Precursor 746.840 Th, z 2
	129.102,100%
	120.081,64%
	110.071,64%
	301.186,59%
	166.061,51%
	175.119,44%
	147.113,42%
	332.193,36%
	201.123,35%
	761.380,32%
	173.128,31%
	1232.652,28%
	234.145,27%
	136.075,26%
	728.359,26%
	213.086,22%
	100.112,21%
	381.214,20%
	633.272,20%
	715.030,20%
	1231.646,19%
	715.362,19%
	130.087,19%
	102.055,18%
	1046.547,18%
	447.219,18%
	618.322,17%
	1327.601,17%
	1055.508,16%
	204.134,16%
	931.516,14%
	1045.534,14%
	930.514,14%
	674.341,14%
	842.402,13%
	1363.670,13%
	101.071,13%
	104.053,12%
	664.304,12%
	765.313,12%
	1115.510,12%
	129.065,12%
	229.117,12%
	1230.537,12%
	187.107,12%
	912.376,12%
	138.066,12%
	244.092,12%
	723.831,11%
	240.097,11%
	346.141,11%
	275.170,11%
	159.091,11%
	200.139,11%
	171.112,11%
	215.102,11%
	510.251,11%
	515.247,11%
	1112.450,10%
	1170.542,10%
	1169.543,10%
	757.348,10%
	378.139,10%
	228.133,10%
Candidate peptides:
* (+27.99)-HPDSSVNFAEFSK	highly likely
Modifications: formylation on the N-terminus; Chemical formula: C66H93N17O23; Calculated monoisotopic mass: 1491.6630 Da; Matched intensity: 42%; Cleavages seen: 9 of 12; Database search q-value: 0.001; Species: Homo sapiens; Precursor neutral mass: 1491.665 Da
Fragment ions:
y1: 147.113
y2: 234.145
y3: 381.214
y4: 510.251
y6: 728.359
y7: 842.402
y12: 1327.601
y12 2+: 664.304
b1: 166.061
b3: 378.139
b7: 765.313
b8: 912.376
b10: 1112.450
y1-H2O: 129.102
y1-NH3: 130.087
b6-H2O: 633.272
a1: 138.066
E immonium: 102.055
H immonium: 110.071
F immonium: 120.081

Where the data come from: Sampled organism(s): Homo sapiens. The proteins underwent trypsin digestion. Instrument: Q Exactive Plus; fragmentation: HCD.